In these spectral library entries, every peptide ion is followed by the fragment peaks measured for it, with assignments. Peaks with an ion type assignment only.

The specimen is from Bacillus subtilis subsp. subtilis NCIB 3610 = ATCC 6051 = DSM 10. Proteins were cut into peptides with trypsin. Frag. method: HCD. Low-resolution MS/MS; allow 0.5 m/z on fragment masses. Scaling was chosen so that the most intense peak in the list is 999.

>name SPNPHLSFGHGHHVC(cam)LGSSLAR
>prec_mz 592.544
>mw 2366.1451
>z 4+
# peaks
246.2; 254 y_2
341.2; 232 y_3-H2O
359.1; 173 y_3
446.2; 397 y_4
533.2; 403 b_5 or y_5
574.6; 610 y_16+++
590.3; 999 y_6
647.6; 226 y_12++
658.2; 911 y_18+++
690.4; 955 y_19+++
703.4; 760 y_7 or b_13++
716.0; 214 y_13++
861.7; 641 y_16++
863.3; 689 y_8
864.4; 282 y_8 13C
917.9; 314 b_17++ or y_17++
962.5; 320 y_9
Assignment confidence: 99%